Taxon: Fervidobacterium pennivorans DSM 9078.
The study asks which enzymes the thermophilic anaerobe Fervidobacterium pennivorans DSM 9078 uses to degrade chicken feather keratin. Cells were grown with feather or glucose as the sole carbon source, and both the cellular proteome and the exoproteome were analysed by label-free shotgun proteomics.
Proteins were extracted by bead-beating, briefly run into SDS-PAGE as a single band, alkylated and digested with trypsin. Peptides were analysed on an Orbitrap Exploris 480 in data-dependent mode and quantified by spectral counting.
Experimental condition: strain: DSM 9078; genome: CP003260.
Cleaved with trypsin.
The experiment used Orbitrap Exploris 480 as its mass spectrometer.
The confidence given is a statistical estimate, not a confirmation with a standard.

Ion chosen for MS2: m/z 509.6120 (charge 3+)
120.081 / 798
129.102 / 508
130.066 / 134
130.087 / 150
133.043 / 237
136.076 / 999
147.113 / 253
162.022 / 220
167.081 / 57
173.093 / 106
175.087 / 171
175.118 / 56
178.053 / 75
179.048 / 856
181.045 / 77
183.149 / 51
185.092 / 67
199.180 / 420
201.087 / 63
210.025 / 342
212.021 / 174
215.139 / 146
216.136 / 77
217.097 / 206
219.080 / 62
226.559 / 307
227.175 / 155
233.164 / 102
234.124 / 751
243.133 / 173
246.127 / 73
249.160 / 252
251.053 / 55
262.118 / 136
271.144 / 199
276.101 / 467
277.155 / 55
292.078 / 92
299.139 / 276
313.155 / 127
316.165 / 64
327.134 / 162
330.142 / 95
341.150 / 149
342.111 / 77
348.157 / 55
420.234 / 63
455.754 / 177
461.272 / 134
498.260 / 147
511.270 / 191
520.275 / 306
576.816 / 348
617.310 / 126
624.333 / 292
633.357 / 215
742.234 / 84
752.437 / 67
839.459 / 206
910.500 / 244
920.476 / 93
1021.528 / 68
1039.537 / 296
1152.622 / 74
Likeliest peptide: NFLIEASKYTNVK
Confidence in the match: very strong
Other possibilities: none
PTMs: none; Precursor error: +0.1 ppm; Matched intensity: 55%; Bonds covered: 9 of 12; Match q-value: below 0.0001; Species: Fervidobacterium pennivorans; Precursor neutral mass: 1525.814 Da; Stretches of unproven order: N1-F2, T10-V12
Peak annotations:
mz,ion
136.076,immonium Y
120.081,immonium F
234.124,a2
129.102,y1-H2O
199.180,int LI-CO
576.816,y10²⁺
520.275,y9²⁺
1039.537,y9
624.333,y5
147.113,y1
910.500,y8
633.357,y11²⁺
839.459,y7
511.270,y9-H2O²⁺
455.754,y8²⁺
243.133,int IE
227.175,int LI
130.087,y1-NH3
215.139,int IE-CO
262.118,b2
461.272,y4
173.093,int EA-CO
1152.622,y10
1021.528,y9-H2O
752.437,y6
420.234,y7²⁺
201.087,int EA